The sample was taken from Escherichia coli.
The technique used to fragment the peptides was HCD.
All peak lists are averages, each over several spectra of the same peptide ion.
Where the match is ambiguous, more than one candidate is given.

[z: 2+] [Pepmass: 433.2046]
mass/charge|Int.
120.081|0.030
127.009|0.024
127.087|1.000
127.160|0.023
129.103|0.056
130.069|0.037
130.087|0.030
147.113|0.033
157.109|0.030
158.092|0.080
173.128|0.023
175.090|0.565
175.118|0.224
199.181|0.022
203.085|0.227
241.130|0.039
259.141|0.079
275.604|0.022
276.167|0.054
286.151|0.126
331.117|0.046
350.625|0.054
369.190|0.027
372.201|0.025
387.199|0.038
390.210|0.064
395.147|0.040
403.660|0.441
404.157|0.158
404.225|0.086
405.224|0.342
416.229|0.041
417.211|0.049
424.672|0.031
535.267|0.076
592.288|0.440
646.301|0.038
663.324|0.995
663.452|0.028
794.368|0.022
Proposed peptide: AMAGMQTR (prob. 99%)
Modified residues: none
Molecular formula: C33H60N12O11S2
Theoretical neutral mass: 864.3946 Da
Backbone bonds with an ion: 7 of 7
Order not fixed by the main ion series: none
Ion assignments: {"157.109": "y1-H2O", "158.092": "y1-NH3", "175.090": "a2", "175.118": "y1", "203.085": "b2", "259.141": "y2-NH3", "276.167": "y2", "387.199": "y3-NH3", "404.225": "y3", "535.267": "y4", "592.288": "y5", "646.301": "y6-NH3", "663.324": "y6", "794.368": "y7"}